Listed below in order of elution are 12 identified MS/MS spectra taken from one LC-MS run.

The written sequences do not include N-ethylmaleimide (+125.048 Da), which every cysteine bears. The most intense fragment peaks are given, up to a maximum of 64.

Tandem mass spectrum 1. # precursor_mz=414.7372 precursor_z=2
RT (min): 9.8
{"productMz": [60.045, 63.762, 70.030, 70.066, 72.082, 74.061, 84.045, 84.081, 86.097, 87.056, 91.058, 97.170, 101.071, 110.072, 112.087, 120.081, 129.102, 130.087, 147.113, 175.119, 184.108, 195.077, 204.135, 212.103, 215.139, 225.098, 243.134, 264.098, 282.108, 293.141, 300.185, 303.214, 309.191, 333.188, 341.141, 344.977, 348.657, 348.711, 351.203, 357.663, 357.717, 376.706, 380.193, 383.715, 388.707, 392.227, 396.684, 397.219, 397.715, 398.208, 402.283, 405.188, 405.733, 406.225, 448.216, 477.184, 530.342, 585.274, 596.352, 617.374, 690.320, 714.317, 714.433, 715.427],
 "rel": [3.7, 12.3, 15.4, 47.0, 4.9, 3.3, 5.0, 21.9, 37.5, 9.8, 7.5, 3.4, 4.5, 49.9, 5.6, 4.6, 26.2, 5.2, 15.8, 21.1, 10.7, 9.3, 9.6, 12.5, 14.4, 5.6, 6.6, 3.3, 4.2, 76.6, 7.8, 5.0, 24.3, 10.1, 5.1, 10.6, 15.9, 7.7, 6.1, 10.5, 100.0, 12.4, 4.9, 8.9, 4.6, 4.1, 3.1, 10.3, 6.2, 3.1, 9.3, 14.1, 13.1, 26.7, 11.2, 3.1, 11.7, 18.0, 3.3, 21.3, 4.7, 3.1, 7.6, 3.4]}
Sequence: NPSQVKR
Reliability: very strong, 99%
Share of listed intensity explained: 45%
Labelled peaks:
immonium S: 60.045
immonium P: 70.066
immonium V: 72.082
immonium Q-NH3: 84.045
immonium K-NH3: 84.081
a1: 87.056
immonium Q: 101.071
immonium R-NH3: 112.087
y1: 175.119
a2: 184.108
b2-NH3: 195.077
b2: 212.103
b3-NH3: 282.108
y5-H2O^2: 300.185
y2: 303.214
y5^2: 309.191
y6-H2O^2: 348.711
y6^2: 357.717
y3: 402.283
prec-H2O^2: 405.733
prec-NH3^2: 406.225
y4: 530.342
y5: 617.374
y6: 714.433

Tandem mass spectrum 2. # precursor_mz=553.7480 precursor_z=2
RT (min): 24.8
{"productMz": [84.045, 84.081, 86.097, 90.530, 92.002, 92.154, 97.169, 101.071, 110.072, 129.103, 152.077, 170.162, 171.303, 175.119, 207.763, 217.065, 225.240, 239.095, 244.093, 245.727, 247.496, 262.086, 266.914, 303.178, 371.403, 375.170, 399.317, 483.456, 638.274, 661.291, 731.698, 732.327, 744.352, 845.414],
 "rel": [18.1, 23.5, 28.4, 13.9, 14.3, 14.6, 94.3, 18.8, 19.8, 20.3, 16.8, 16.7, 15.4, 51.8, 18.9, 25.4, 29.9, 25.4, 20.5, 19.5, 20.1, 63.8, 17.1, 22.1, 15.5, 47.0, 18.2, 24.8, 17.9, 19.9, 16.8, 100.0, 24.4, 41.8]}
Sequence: M(+15.99)NLADNEQR
Reliability: very strong, 99%
Share of listed intensity explained: 43%
From protein: ATP-binding cassette sub-family B member 6 (Hmt-1, Q9VF20)
Labelled peaks:
immonium E-H2O: 84.045
immonium L/I: 86.097
immonium Q: 101.071
y1: 175.119
b2: 262.086
y2: 303.178
b3: 375.170
y5: 661.291
y6: 732.327
y7: 845.414

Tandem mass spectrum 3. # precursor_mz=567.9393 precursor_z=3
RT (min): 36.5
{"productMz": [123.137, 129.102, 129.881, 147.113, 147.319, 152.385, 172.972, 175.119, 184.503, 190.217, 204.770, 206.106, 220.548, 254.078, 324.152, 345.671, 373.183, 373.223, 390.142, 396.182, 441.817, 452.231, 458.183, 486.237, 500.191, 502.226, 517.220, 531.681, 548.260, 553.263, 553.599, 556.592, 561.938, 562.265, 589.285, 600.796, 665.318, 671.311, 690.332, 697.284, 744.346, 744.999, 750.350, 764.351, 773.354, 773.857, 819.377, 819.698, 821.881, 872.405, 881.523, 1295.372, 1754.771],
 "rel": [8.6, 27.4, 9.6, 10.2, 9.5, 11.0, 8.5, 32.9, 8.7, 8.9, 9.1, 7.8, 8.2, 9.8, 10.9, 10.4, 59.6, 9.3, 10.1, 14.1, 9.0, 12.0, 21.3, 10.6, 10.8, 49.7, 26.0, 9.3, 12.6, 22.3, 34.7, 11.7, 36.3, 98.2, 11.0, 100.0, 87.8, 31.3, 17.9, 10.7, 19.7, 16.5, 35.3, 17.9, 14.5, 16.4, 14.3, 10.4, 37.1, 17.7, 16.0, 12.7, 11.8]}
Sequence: RTDEPQRETGGNWR
Reliability: very strong, 99%
Share of listed intensity explained: 53%
From protein: Eukaryotic translation initiation factor 3 subunit A (eIF3a, Q9VN25)
Labelled peaks:
y1: 175.119
y6^2: 345.671
b3: 373.183
b4: 502.226
b9-H2O^2: 548.260
prec-H2O^3: 561.938
prec-NH3^3: 562.265
y5: 589.285
y10^2: 600.796
y11^2: 665.318
b12^2: 671.311
y6: 690.332
b13^2: 764.351
y13^2: 773.354
y13^2 isotope: 773.857
y7: 819.377

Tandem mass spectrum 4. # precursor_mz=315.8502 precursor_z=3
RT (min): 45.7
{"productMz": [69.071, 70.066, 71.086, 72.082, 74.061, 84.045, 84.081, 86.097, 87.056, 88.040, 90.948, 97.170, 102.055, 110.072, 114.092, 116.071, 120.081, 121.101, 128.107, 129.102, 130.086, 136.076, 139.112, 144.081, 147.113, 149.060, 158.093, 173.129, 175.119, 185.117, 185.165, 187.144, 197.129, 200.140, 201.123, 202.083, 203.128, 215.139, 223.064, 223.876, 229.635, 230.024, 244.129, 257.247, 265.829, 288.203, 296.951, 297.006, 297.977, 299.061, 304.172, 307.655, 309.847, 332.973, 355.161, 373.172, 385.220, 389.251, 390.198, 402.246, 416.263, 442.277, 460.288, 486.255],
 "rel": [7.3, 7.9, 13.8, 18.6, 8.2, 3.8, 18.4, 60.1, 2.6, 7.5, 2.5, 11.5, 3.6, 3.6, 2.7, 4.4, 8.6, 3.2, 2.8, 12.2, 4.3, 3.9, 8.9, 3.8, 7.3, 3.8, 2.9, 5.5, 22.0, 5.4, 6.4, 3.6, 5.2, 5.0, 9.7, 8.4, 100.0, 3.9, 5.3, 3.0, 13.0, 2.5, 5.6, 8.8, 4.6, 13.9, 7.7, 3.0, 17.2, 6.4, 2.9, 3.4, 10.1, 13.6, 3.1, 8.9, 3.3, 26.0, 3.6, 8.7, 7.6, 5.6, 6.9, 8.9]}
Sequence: DKEIATLR
Reliability: very strong, 99%
Share of listed intensity explained: 35%
Labelled peaks:
immonium T: 74.061
immonium E-H2O: 84.045
immonium K-NH3: 84.081
immonium L/I: 86.097
a1: 88.040
immonium E: 102.055
y1-NH3: 158.093
y1: 175.119
b2: 244.129
y2: 288.203
prec-H2O^3: 309.847
b3-H2O: 355.161
b3: 373.172
y3: 389.251
y4-H2O: 442.277
y4: 460.288
b4: 486.255

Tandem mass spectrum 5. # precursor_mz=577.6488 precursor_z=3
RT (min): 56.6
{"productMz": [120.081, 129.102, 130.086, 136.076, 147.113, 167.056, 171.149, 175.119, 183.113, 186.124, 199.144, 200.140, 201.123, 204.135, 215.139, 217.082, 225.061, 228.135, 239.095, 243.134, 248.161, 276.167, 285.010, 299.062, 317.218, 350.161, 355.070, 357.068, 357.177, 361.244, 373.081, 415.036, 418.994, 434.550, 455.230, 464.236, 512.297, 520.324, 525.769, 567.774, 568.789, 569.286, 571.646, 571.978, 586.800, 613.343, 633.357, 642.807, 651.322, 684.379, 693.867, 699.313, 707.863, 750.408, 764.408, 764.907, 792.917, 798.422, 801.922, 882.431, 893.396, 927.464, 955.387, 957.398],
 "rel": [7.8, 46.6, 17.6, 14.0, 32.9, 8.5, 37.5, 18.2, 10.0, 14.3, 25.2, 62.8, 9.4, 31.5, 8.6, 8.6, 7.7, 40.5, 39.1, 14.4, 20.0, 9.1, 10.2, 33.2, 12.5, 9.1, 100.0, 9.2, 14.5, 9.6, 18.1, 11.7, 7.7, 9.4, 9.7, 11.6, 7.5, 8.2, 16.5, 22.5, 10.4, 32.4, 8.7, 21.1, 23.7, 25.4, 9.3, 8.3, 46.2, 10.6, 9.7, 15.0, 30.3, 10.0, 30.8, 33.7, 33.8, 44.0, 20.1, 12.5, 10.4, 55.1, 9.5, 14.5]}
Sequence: IREHDRLHDEILGK
Reliability: strong, 90%
Share of listed intensity explained: 29%
From protein: Short stop, isoform H (shot, A1Z9J3)
Labelled peaks:
y1-H2O: 129.102
y1-NH3: 130.086
y1: 147.113
y2-H2O: 186.124
y2: 204.135
y3: 317.218
prec-H2O^3: 571.646
prec-NH3^3: 571.978
b9^2: 586.800
b10-NH3^2: 642.807
b5: 651.322
b11^2: 707.863
b12^2: 764.408
b12^2 isotope: 764.907
b13^2: 792.917

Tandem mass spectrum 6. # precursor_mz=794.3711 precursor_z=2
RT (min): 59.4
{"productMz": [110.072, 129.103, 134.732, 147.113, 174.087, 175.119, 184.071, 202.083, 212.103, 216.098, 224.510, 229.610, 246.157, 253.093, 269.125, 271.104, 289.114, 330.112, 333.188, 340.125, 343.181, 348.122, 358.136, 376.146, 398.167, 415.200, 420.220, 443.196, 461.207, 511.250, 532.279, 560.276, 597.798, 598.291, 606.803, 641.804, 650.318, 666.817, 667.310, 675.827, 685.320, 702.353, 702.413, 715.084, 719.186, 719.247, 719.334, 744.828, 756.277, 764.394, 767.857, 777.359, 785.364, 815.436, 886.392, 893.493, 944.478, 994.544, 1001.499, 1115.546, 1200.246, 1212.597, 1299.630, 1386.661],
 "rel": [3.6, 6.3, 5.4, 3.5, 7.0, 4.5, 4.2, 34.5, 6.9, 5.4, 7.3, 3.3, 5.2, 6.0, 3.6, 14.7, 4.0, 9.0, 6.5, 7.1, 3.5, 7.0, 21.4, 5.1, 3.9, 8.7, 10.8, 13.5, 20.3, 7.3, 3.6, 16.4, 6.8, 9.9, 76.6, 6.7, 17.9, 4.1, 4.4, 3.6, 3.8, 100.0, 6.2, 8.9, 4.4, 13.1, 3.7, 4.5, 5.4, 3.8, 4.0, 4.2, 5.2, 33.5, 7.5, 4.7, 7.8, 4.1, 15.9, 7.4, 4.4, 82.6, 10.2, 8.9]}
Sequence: NSSSPNGELPNASSAR
Reliability: very strong, 99%
Share of listed intensity explained: 72%
From protein: Titin (clone 1.14, B7Z0I8)
Labelled peaks:
a2: 174.087
y1: 175.119
b2-H2O: 184.071
b2: 202.083
internal-PN: 212.103
y2: 246.157
internal-PNG: 269.125
b3-H2O: 271.104
b3: 289.114
y3: 333.188
b4-H2O: 358.136
b4: 376.146
internal-PNGE: 398.167
y4: 420.220
internal-PNGEL: 511.250
y12-H2O^2: 597.798
y12-NH3^2: 598.291
y12^2: 606.803
y13-NH3^2: 641.804
y13^2: 650.318
y7-NH3: 685.320
y7: 702.353
b8-NH3: 756.277
prec-H2O^2: 785.364
y8: 815.436
b9: 886.392
y9: 944.478
y10: 1001.499
y11: 1115.546
y12: 1212.597
y13: 1299.630
y14: 1386.661

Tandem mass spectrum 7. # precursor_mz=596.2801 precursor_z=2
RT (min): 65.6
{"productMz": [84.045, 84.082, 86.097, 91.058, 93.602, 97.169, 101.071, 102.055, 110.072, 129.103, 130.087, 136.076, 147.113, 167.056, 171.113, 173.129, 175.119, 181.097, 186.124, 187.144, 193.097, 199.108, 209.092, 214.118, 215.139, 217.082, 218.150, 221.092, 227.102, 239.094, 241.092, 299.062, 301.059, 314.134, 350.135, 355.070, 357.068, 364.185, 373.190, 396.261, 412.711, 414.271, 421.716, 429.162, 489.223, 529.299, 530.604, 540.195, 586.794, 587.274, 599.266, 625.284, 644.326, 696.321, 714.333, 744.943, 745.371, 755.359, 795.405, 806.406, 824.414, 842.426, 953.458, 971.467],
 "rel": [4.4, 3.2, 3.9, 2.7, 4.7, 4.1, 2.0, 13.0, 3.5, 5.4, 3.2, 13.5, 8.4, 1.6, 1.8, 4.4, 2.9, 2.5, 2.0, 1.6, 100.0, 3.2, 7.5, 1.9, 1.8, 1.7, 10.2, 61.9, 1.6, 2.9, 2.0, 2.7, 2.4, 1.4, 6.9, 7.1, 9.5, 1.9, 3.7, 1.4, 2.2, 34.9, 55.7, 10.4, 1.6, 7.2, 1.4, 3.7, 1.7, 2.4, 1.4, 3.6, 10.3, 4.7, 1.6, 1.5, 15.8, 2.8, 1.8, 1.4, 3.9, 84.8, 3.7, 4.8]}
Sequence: GYEPTDDPVAK
Reliability: very strong, 99%
Share of listed intensity explained: 85%
Labelled peaks:
immonium E-H2O: 84.045
immonium K-NH3: 84.082
immonium E: 102.055
y1-H2O: 129.103
y1-NH3: 130.087
immonium Y: 136.076
y1: 147.113
internal-VA: 171.113
internal-PT-H2O: 181.097
a2: 193.097
internal-PT: 199.108
internal-EP-H2O: 209.092
internal-TD: 217.082
y2: 218.150
b2: 221.092
internal-EP: 227.102
internal-PTD: 314.134
b3: 350.135
y7-H2O^2: 364.185
y7^2: 373.190
y4-H2O: 396.261
y8-H2O^2: 412.711
y4: 414.271
y8^2: 421.716
internal-PTDD: 429.162
y5: 529.299
prec-H2O^2: 587.274
internal-PTDDPV: 625.284
y6: 644.326
y7: 745.371
y8-H2O: 824.414
y8: 842.426
y9-H2O: 953.458
y9: 971.467

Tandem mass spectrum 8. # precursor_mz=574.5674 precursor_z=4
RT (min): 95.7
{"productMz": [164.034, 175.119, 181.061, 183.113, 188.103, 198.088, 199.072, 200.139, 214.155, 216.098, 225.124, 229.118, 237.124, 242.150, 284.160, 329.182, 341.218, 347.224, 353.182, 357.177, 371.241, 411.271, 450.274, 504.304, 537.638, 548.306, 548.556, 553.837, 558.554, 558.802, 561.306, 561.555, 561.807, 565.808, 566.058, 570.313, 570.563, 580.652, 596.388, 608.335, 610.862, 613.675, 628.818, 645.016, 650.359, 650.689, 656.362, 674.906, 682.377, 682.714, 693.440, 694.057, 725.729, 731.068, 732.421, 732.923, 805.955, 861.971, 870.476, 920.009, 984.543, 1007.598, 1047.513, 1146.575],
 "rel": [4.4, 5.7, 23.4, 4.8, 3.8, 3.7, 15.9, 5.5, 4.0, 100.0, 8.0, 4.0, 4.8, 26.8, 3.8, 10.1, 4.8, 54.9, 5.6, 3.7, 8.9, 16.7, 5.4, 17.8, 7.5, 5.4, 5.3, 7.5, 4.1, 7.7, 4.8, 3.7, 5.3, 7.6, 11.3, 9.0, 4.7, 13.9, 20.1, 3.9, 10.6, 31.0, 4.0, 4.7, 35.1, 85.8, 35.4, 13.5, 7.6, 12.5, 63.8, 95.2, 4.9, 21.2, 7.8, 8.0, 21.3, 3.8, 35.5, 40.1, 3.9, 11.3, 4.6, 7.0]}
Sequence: SQIQVEFDKNVGEKPPKPVR
Reliability: very strong, 99%
Share of listed intensity explained: 70%
Labelled peaks:
y1: 175.119
a2: 188.103
b2-H2O: 198.088
b2-NH3: 199.072
internal-QI-CO: 214.155
b2: 216.098
internal-VE: 229.118
internal-QI: 242.150
b3: 329.182
internal-IQV: 341.218
y6^2: 347.224
internal-QVE: 357.177
y3: 371.241
y7^2: 411.271
y12^3: 450.274
y9^2: 504.304
y14^3: 537.638
y10^2: 553.837
prec-NH3^4: 570.313
prec-NH3^4 isotope: 570.563
y15^3: 580.652
y5: 596.388
y11^2: 610.862
y16^3: 613.675
y17^3: 656.362
y12^2: 674.906
y6: 693.440
y18^3: 694.057
y13^2: 732.421
y13^2 isotope: 732.923
y14^2: 805.955
y15^2: 870.476
y16^2: 920.009
y9: 1007.598

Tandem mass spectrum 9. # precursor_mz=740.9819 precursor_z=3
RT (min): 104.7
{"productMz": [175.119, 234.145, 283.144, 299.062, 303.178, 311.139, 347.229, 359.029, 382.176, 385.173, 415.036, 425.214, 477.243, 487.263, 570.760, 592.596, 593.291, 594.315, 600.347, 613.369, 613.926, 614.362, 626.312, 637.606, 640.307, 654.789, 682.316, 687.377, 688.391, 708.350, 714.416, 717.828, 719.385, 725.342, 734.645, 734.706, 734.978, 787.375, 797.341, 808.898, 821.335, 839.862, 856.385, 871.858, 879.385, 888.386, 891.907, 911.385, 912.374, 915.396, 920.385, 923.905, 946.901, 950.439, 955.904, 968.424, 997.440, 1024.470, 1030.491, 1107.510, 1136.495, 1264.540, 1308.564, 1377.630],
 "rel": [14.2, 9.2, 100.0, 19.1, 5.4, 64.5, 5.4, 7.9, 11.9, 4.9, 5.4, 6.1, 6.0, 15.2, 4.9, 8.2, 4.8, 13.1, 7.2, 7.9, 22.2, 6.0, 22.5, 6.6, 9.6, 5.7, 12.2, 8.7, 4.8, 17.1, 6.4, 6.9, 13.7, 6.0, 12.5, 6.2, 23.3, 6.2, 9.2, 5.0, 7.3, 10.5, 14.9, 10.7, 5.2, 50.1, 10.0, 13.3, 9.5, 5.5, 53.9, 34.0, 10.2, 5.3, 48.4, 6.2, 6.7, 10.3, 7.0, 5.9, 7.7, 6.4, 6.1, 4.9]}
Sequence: YFAPTDAM(+15.99)HM(+15.99)LNDQEYSR
Reliability: very strong, 99%
Share of listed intensity explained: 61%
From protein: Sugar baby, isoform F (Sugb, Q7KUF9)
Labelled peaks:
y1: 175.119
a2: 283.144
b2: 311.139
b3: 382.176
internal-APTD: 385.173
y3: 425.214
y15^3: 613.926
y16^3: 637.606
y10^2: 654.789
y5: 682.316
prec-H2O^3: 734.978
y6: 797.341
y13^2: 821.335
y14-CH4SO^2: 839.862
y14^2: 871.858
y15-CH4SO^2: 888.386
y7: 911.385
y15^2: 920.385
y16-CH4SO^2: 923.905
y16-H2O^2: 946.901
y16^2: 955.904
y8: 1024.470
y9-CH4SO: 1107.510
y10: 1308.564

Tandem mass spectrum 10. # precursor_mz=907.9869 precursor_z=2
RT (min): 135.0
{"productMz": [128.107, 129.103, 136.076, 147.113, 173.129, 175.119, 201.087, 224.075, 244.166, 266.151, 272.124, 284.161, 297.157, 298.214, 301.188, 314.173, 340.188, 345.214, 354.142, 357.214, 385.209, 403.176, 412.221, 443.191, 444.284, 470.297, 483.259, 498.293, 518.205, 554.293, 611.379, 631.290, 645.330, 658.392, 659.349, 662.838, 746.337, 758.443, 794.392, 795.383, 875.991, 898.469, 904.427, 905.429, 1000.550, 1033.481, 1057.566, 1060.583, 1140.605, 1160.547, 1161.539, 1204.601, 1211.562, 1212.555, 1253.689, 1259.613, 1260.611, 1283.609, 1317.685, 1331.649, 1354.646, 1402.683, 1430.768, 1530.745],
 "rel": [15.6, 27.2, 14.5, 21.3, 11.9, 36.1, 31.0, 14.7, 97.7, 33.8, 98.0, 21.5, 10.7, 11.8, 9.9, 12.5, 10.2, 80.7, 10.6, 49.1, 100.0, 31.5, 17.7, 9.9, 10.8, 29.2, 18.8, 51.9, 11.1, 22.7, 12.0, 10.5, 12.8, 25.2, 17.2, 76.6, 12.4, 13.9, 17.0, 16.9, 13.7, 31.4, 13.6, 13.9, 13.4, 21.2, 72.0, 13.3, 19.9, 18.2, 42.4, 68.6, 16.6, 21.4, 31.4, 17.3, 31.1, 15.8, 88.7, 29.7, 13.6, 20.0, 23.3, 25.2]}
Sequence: AEALILM(+15.99)GNQSNLVTPK
Reliability: very strong, 99%
Share of listed intensity explained: 55%
Labelled peaks:
y1-H2O: 129.103
y1: 147.113
b2: 201.087
y2: 244.166
b3: 272.124
internal-ALI: 298.214
internal-EAL: 314.173
y3: 345.214
a4: 357.214
b4: 385.209
y4: 444.284
a5: 470.297
b5: 498.293
b6: 611.379
y12^2: 659.349
y7: 758.443
prec-CH4SO^2: 875.991
y9: 1000.550
y10: 1057.566
y11-CH4SO: 1140.605
y11: 1204.601
y12-CH4SO: 1253.689
y12: 1317.685
y13: 1430.768

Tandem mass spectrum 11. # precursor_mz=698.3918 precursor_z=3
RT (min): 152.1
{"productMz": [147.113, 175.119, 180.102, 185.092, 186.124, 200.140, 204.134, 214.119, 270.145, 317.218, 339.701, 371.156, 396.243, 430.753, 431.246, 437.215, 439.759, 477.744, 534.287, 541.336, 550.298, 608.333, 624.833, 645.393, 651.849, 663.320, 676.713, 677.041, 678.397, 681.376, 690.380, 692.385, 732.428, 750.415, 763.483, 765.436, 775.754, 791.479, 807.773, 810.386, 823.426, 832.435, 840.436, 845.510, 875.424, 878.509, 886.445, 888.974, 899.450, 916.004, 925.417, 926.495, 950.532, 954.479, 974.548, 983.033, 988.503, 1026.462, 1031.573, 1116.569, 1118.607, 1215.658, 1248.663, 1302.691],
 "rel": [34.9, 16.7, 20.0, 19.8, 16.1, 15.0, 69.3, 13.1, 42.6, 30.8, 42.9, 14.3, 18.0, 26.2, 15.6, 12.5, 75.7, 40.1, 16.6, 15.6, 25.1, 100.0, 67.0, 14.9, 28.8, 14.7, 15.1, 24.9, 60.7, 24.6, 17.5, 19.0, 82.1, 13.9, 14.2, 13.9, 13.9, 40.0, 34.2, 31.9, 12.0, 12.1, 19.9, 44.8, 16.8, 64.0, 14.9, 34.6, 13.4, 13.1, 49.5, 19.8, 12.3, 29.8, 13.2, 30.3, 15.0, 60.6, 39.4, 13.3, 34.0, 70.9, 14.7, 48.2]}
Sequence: KLDIAHISPSGELSTNLIGK
Reliability: very strong, 99%
Share of listed intensity explained: 67%
From protein: rRNA biogenesis protein RRP5 (Rrp5, Q9VC94)
Labelled peaks:
y1: 147.113
internal-SP: 185.092
y2-H2O: 186.124
y2: 204.134
y3: 317.218
b6^2: 339.701
internal-PSGE: 371.156
b7^2: 396.243
b8-H2O^2: 430.753
b8-NH3^2: 431.246
internal-DIAH: 437.215
b8^2: 439.759
b5: 541.336
y12^2: 608.333
b12^2: 624.833
y6: 645.393
y13^2: 651.849
b6: 678.397
b13^2: 681.376
prec-H2O^3: 692.385
y7: 732.428
a7: 763.483
b7: 791.479
b16-H2O^2: 823.426
b16^2: 832.435
y8: 845.510
b8: 878.509
b17^2: 888.974
y18^2: 926.495
y9: 974.548
y19^2: 983.033
y10: 1031.573
y11: 1118.607
y12: 1215.658
b12: 1248.663
y13: 1302.691
Further peaks fit a co-eluting peptide: KTHGYPGVNITDFTNSWR/3 at m/z 698.35, with y1 175.119, y5 663.320, y6 810.386, b8 840.436, y7 925.417, b9 954.479, y8 1026.462

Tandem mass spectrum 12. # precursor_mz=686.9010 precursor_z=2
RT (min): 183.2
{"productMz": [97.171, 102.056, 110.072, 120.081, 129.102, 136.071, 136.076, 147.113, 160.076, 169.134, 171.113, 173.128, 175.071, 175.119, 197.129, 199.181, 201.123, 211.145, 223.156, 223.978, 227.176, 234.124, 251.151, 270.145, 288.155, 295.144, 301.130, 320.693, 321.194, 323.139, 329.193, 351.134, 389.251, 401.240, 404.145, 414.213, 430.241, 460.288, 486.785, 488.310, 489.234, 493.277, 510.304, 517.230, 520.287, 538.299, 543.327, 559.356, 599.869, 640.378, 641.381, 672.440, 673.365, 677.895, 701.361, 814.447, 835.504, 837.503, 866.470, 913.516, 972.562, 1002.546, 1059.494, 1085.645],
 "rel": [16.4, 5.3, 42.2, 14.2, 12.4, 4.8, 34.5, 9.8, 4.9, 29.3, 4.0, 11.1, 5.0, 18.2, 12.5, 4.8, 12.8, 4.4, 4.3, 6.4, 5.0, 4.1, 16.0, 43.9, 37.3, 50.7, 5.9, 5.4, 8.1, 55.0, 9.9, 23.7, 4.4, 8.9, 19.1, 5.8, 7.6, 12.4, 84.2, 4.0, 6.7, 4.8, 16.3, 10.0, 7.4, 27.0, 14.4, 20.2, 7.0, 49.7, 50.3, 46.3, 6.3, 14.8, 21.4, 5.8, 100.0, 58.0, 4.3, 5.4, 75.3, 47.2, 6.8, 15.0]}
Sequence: SSLLHYIVATIR
Reliability: very strong, 99%
Share of listed intensity explained: 58%
Labelled peaks:
immonium H: 110.072
immonium Y: 136.076
internal-VA: 171.113
internal-SL-CO: 173.128
b2: 175.071
y1: 175.119
internal-LL-CO: 199.181
internal-SL: 201.123
internal-LH-CO: 223.156
internal-LL: 227.176
internal-LH: 251.151
b3-H2O: 270.145
b3: 288.155
internal-HY: 301.130
y3: 389.251
b4: 401.240
internal-LHY: 414.213
y4: 460.288
y8^2: 486.785
a5: 510.304
b5-H2O: 520.287
b5: 538.299
y9^2: 543.327
y5: 559.356
y10^2: 599.869
y6: 672.440
a6: 673.365
prec-H2O^2: 677.895
b6: 701.361
b7: 814.447
y7: 835.504
b8: 913.516
y8: 972.562
y9: 1085.645

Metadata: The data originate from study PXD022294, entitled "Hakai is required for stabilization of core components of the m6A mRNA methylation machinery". Species of origin: Drosophila melanogaster. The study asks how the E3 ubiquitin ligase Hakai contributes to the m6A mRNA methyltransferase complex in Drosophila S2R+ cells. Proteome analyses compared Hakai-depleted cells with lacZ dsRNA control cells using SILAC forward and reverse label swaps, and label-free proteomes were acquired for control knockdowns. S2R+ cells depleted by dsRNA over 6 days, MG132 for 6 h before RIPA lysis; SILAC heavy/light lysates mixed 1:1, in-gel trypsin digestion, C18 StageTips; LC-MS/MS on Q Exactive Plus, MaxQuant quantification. Experimental condition: strain: S2R+; material: cells; genotype: control knockdown (lacZ dsRNA). Proteins were cut into peptides with trypsin. Fragmentation was carried out by HCD, with Q Exactive Plus as the instrument.